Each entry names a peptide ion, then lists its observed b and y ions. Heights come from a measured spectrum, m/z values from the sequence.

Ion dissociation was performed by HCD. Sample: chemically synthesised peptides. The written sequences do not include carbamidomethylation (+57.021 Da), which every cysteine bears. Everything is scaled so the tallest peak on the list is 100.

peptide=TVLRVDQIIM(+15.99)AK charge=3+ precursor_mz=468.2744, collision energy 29
[147.113,3.0] = y1
[201.123,12.0] = b2
[218.150,4.0] = y2
[365.185,7.0] = y3
[478.269,13.0] = y4
[545.308,4.0] = y9^2
[591.353,5.0] = y5
[593.337,11.0] = b10^2
[601.850,100.0] = y10^2
[651.384,14.0] = y11^2
[684.404,5.0] = b6
[719.412,2.0] = y6
[812.462,8.0] = b7
[933.507,1.0] = y8

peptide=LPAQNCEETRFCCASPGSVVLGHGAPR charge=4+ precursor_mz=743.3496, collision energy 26
[175.119,4.5] = y1
[211.144,18.2] = b2
[269.148,31.8] = y5^2
[272.172,9.1] = y2
[282.181,9.1] = b3
[297.659,22.7] = y6^2
[354.201,22.7] = y7^2
[400.230,45.5] = y4
[403.735,18.2] = y8^2
[410.240,9.1] = b4
[453.269,4.5] = y9^2
[496.785,4.5] = y10^2
[524.283,4.5] = b5
[537.289,36.4] = y5
[573.823,31.8] = y12^2
[594.311,100.0] = y6
[617.339,9.1] = y13^2
[677.000,18.2] = y19^3
[707.395,72.7] = y7
[732.872,4.5] = y15^2
[753.827,4.5] = b12^2
[763.028,9.1] = y21^3
[806.463,36.4] = y8
[816.372,9.1] = y22^3
[854.386,18.2] = y23^3
[857.723,4.5] = b23^3
[869.361,9.1] = b14^2
[912.877,40.9] = b15^2
[920.751,9.1] = y25^3
[953.102,9.1] = y26^3
[989.914,4.5] = b17^2
[1033.430,18.2] = b18^2
[1082.964,22.7] = b19^2
[1132.498,13.6] = b20^2
[1146.638,13.6] = y12

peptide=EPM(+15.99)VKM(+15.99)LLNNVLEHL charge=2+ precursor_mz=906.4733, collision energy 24
[269.161,100.0] = y2
[398.203,33.3] = y3
[473.206,11.1] = b4
[511.287,29.6] = y4
[601.301,3.7] = b5
[610.356,11.1] = y5
[670.374,7.4] = y11^2
[719.908,7.4] = y12^2
[724.399,11.1] = y6
[748.337,7.4] = b6
[772.397,3.7] = b13^2
[793.426,44.4] = y13^2
[838.442,25.9] = y7
[840.926,77.8] = b14^2
[841.952,92.6] = y14^2
[861.421,7.4] = b7
[951.526,14.8] = y8
[974.505,3.7] = b8
[1064.610,11.1] = y9
[1211.645,25.9] = y10
[1301.659,7.4] = b11
[1339.740,14.8] = y11
[1414.743,11.1] = b12
[1543.786,14.8] = b13